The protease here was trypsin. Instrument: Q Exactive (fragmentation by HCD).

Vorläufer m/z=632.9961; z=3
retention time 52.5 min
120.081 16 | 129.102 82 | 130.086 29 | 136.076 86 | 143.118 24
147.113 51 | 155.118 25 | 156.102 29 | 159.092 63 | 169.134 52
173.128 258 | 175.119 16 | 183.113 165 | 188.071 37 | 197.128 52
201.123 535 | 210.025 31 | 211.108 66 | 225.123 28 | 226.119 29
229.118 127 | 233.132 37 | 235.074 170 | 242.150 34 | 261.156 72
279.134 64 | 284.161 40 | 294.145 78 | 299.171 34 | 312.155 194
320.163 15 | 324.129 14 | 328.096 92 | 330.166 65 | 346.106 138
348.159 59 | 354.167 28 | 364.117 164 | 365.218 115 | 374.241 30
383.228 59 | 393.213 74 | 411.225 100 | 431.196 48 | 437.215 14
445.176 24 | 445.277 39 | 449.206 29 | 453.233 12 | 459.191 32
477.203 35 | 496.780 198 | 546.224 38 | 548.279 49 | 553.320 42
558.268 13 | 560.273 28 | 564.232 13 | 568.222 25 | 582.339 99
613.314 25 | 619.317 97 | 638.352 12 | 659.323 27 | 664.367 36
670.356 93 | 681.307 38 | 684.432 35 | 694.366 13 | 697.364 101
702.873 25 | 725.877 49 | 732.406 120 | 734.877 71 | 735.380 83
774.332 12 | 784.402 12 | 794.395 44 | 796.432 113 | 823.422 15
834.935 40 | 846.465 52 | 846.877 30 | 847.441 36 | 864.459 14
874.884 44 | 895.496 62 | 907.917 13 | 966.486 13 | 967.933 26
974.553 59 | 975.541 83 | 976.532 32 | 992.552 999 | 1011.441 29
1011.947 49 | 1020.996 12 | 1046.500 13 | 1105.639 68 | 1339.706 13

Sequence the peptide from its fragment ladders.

Precursor record: m/z 632.9961 | charge 3+ | neutral mass 1895.966 Da.

Beginning at water plus a proton (19.018), read the y ions from the C-terminus:
y1 147.113: +128.095 = K
y2 261.156: +114.043 = N
y3 374.241: +113.085 = L/I
y4 445.277: +71.036 = A
y5 582.339: +137.062 = H
y6 697.364: +115.025 = D
y7 796.432: +99.068 = V
y8 895.496: +99.064 = V
y9 992.552: +97.056 = P
y10 1105.639: +113.087 = L/I
y12 1339.706: +234.067 = a gap that fits M(+15.99) + S (order open)
Subtracting the last y ion from MH+: 557.27 = a gap (residues unknown)

b series, read from the N-terminus, beginning at a proton (1.007):
b2 229.118: +228.111 = a gap that fits D + L/I, or E + V, or M + P (order open)
b3 330.166: +101.048 = T

The complement of y 1339.706 lies 228.11 from b 330.166: a gap that fits D + L/I, or E + V, or M + P (order open)

Putting the steps together: [228.111 Da]T[228.11 Da][234.067 Da]LPVVDHALNK. This is not a full sequence. L stands for leucine or isoleucine, which have the same mass.

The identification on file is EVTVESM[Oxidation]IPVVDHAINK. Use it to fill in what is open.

The gap of 228.111 is EV, calculated 228.111.
The gap of 228.11 is VE, calculated 228.111.
The gap of 234.067 is SM[Oxidation], calculated 234.067.
The peptide's calculated mass is 1895.966 Da.

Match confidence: 99%
Matched peaks:
mz,ion
992.552,y_9
201.123,a_2
496.780,y_9^2
312.155,b_3-18
235.074,SM[Oxidation] internal
364.117,ESM[Oxidation] internal
346.106,ESM[Oxidation]-18 internal
229.118,b_2
796.432,y_7
697.364,y_6
411.225,b_4-18
582.339,y_5
619.317,PVVDHA internal
670.356,y_12^2
735.380,y_13^2 iso1
129.102,y_1-18
261.156,y_2
734.877,y_13^2
1105.639,y_10
211.108,b_2-18
330.166,b_3
895.496,y_8
348.159,SM[Oxidation]I internal
197.128,PV internal
169.134,PV-28 internal
147.113,y_1
548.279,PVVDH internal
725.877,y_13-18^2
553.320,y_10^2
834.935,y_15^2
445.277,y_4
477.203,ESM[Oxidation]I internal
299.171,AIN internal
374.241,y_3
130.086,y_1-17
324.129,DHA internal
437.215,DHAI internal
1339.706,y_12
774.332,b_7-18
638.352,y_12-64^2